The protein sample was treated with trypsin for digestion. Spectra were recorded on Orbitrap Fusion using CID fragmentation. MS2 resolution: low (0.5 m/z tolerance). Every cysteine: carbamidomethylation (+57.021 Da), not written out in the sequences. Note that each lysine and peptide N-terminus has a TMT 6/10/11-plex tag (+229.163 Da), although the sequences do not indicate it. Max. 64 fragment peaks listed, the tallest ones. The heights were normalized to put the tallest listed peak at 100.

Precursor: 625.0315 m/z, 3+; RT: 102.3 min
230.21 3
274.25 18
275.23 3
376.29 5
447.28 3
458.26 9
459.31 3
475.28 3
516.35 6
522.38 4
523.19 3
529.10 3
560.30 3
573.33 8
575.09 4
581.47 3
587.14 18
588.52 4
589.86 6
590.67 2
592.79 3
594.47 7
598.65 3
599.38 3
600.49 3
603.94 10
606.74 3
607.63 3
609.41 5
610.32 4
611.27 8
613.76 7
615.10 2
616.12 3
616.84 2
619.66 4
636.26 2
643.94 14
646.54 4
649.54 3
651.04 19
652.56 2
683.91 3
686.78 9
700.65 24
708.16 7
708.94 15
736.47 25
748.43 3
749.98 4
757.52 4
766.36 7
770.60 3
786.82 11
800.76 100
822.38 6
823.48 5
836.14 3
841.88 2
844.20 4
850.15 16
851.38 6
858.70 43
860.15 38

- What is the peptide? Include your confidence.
  LDEVKEQVAEVR, probability 99%

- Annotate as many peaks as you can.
  y2 at 274.25 | b2 at 458.26 | b2 iso1 at 459.31 | y5 at 573.33 | b6(2+) or b3 at 587.14 | y9(2+) at 643.94 | b7(2+) at 651.04 | b8(2+) at 700.65 | b10(2+) at 800.76 | b11(2+) at 850.15

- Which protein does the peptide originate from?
  Apolipoprotein E (APOE, P02649), residues 247 to 258.